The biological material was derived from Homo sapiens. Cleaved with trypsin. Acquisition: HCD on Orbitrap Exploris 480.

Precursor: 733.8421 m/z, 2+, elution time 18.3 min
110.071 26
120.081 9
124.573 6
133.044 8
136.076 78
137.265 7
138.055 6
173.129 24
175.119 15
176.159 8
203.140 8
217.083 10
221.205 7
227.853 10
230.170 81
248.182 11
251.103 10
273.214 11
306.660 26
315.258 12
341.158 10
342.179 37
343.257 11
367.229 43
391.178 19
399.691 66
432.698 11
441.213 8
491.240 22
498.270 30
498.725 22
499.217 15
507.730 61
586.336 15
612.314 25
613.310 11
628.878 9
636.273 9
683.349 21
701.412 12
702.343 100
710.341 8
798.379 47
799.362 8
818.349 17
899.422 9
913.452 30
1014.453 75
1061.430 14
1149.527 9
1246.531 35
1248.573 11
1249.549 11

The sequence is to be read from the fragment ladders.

Precursor: m/z 733.8421; charge: 2+; neutral mass: 1465.670 Da.

b ions in order from the N-terminus, measured from a proton (1.007):
b1 367.229: +366.222 = H with the terminal +229.16
b2 498.270: +131.041 = M
b3 612.314: +114.044 = N
b4 683.349: +71.035 = A
b5 798.379: +115.030 = D
b6 899.422: +101.043 = T
b7 1014.453: +115.031 = D
Remainder from the last b ion to MH+ minus water: 434.21 = a gap that this step does not resolve

Combined: (tmt)-HMNADTD<434.21>. These steps give only the mass of each gap.

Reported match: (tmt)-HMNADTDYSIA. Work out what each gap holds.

YSIA accounts for the 434.21 gap (calc. 434.217).
Whole peptide: calculated 1465.671 Da, measured 1465.670.

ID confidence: 0.99
Assigned peaks:
y2: 203.140
b1: 367.229
b2: 498.270
b3: 612.314
b4: 683.349
b5: 798.379
b5^2: 399.691
b6: 899.422
b7: 1014.453
b7^2: 507.730
b5-17^2: 391.178
b6-18^2: 441.213
b7-18^2: 498.725
b7-17^2: 499.217
b9-18: 1246.531
internal-DT: 217.083
internal-YS: 251.103
imm(H): 110.071
imm(Y): 136.076
whole tag: 230.170